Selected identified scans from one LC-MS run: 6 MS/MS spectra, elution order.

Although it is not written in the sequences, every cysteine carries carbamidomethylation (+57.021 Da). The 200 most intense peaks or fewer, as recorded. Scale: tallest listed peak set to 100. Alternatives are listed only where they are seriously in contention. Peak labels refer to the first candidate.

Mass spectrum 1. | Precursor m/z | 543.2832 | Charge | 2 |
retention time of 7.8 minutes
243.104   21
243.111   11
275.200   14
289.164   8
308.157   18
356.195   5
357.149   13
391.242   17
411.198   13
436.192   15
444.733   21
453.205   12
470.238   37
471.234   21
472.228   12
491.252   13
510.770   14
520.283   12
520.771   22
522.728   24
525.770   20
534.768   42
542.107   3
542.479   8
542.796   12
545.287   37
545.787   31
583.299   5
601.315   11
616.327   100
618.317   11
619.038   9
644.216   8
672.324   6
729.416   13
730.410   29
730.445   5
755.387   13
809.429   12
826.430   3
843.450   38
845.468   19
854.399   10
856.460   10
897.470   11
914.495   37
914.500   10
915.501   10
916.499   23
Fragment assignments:
  616.327 y5+
  534.768 prec-NH3++
  843.450 y7+
  470.238 b5+
  914.495 y8+
  357.149 b4+
  729.416 y6+
  453.205 b5-NH3+
  243.111 b3+
  897.470 y8-NH3+
  915.501 y8+ iso1
  356.195 internal GANL
  826.430 y7-NH3+
Putative IDs:
  NGANLPEDKK: 0.90
Mods: none; Theoretical neutral mass: 1084.5513 Da; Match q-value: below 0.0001

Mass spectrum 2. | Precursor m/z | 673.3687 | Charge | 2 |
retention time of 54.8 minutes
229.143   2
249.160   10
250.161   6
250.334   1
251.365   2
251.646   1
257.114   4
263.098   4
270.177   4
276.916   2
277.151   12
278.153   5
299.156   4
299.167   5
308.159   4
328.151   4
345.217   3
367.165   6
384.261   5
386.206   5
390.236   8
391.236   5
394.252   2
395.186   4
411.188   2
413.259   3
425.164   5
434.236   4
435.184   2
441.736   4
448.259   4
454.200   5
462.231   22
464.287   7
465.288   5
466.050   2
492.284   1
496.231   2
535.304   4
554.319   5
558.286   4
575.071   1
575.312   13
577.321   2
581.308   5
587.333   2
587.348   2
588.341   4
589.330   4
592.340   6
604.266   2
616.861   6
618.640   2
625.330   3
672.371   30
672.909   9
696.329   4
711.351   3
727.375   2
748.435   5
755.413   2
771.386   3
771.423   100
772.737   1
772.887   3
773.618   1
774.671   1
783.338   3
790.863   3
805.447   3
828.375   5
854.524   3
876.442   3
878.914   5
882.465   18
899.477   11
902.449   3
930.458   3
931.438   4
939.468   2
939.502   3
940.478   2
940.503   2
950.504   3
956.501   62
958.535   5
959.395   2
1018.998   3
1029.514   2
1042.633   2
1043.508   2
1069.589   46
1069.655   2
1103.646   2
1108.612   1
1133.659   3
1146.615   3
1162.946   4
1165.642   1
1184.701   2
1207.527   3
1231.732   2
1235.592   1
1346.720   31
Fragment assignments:
  771.423 y7+
  956.501 y9+
  1069.589 y10+
  882.465 y8-NH3+
  575.312 b5+
  277.151 b2+
  899.477 y8+
  249.160 a2+
  390.236 b3+
  299.167 internal LGQ
  386.206 y7++
  278.153 b2+ iso1
  558.286 b5-NH3+
  441.736 y8-NH3++
  535.304 y10++
  587.333 y5+
  939.468 y9-NH3+
  940.478 y9-NH3+ iso1
  1165.642 y11-NH3+
Putative IDs:
  YLLGQPSPETLK: 0.90
Mods: none; Theoretical neutral mass: 1344.7289 Da; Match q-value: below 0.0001; From protein: Probable alpha-L-glutamate ligase (SAMN05444388_105330, A0A1M5PDZ4)

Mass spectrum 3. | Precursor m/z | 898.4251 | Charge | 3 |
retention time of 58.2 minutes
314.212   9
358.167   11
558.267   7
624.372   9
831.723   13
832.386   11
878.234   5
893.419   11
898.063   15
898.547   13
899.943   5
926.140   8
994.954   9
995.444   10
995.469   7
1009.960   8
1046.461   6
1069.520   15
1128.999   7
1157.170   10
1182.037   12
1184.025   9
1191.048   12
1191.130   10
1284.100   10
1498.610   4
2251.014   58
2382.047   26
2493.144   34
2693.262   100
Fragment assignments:
  2251.014 y19+
  2493.144 y21+
  1182.037 y20-NH3++
  624.372 y5+
  314.212 b3+
  994.954 y17++
  558.267 b5+
Putative IDs:
  SLIEDFGCNADYKNNAQENLIHK: 0.90
Mods: only the fixed ones; Theoretical neutral mass: 2692.2551 Da; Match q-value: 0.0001; From protein: Ankyrin repeat-containing protein (SAMN05444388_10890, A0A1M5RBX3)

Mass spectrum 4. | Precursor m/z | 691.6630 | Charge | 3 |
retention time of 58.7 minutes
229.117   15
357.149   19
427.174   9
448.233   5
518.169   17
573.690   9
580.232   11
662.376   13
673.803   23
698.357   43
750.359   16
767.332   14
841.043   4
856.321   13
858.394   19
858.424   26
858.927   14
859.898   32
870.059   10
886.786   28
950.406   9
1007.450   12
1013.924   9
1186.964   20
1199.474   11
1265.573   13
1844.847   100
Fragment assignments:
  1844.847 y15+
  858.424 y14++
  750.359 y12++
  229.117 b2+
  858.927 y14++ iso1
  427.174 b4-H2O+
  448.233 y7++
Putative IDs:
  DIESESFKNQYDDEILK: 0.90
Mods: none; Theoretical neutral mass: 2071.9586 Da; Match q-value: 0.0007; From protein: Glutamine--tRNA ligase (SAMN05444388_101932, A0A1M5HN36)

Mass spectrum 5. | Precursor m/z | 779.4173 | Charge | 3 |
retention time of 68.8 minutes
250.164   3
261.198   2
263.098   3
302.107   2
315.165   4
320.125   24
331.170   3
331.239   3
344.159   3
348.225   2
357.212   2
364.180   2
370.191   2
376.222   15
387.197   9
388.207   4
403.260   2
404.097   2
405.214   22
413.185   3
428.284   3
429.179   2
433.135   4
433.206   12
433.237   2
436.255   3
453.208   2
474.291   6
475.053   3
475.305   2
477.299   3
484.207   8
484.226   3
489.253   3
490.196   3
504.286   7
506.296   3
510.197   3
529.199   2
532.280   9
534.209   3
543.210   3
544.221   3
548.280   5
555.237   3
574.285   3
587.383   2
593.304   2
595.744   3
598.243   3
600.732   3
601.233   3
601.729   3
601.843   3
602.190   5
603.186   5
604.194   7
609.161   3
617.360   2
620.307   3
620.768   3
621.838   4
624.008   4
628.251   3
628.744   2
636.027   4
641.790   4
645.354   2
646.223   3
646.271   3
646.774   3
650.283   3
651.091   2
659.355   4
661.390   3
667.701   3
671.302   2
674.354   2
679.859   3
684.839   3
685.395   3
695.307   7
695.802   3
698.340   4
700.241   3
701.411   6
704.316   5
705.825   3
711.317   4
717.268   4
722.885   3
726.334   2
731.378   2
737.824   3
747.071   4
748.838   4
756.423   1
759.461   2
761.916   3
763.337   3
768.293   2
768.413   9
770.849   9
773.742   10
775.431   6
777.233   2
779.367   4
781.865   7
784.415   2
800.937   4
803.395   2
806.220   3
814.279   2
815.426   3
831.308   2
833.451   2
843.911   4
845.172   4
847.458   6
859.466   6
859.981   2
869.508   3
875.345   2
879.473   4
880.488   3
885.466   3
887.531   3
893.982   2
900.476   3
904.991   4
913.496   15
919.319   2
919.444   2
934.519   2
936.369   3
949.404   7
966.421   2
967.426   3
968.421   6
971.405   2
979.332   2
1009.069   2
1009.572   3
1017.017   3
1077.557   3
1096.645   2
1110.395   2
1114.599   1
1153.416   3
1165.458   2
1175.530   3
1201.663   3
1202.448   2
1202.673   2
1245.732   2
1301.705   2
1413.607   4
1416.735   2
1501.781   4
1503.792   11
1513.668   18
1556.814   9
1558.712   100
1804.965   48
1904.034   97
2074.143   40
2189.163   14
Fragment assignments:
  1904.034 y18+
  1804.965 b17+
  2074.143 y20+
  320.125 b3+
  405.214 a4+
  2189.163 y21+
  433.206 b4+
  1503.792 y14+
  773.742 prec-NH3+++
  532.280 b5+
  387.197 internal SNGK
  504.286 a5+
  859.466 y16++
  315.165 internal GKE
  887.531 y8+
  815.426 b8-H2O+
  869.508 y8-H2O+
  263.098 b2+
  1201.663 y11+
  1009.572 y19++ iso1
  893.982 b17-H2O++
  1009.069 y19++
  833.451 b8+
  1202.673 y11+ iso1
  357.212 internal GIVS
  403.260 y4+
  756.423 y7-H2O+
Putative IDs:
  FDGIVSTITSNGKEIIEEGKAK: 0.90
Mods: none; Theoretical neutral mass: 2335.2271 Da; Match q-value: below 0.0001; From protein: Gas vesicle protein (SAMN05444388_10552, A0A1M5NN03)

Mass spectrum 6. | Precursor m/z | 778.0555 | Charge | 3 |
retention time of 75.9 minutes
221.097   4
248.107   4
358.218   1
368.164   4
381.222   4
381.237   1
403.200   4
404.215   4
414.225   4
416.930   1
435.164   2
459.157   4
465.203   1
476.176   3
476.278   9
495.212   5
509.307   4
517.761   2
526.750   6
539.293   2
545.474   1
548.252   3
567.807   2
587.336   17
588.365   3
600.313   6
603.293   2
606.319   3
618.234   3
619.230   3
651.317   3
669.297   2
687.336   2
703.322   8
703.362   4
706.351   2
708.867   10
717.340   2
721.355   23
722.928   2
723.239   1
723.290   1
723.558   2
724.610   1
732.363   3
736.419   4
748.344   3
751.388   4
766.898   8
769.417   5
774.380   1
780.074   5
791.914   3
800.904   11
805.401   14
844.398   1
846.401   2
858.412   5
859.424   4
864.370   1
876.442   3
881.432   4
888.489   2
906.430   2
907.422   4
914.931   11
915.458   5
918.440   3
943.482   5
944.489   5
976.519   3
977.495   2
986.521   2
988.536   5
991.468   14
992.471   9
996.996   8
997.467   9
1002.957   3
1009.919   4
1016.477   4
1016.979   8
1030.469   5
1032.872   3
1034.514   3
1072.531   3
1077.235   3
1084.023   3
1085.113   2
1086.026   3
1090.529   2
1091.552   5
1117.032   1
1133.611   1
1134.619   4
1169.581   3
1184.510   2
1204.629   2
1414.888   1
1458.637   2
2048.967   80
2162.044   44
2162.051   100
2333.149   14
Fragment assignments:
  2048.967 b17+
  2162.044 y17+
  914.931 y14++
  800.904 y12++
  1016.979 b17-NH3++ iso1
  600.313 b6-H2O+
  1016.477 b17-NH3++
  509.307 y4+
  381.222 y3+
  918.440 b8+
  1072.531 y17-H2O++
  1169.581 y9-NH3+
  651.317 y10++
  732.363 b7+
  906.430 y14-NH3++
Putative IDs:
  GIIGYNNWLDNWTEFKPHK: 0.90
Mods: none; Theoretical neutral mass: 2331.1437 Da; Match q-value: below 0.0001; From protein: T9SS C-terminal target domain-containing protein (SAMN05444388_104392, A0A1M5N246)

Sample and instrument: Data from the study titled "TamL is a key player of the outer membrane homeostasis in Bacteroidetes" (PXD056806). The sample derives from Flavobacterium johnsoniae. Recorded for this sample: medium: CYE medium. Proteolytic enzyme: trypsin. The instrument used was timsTOF Pro.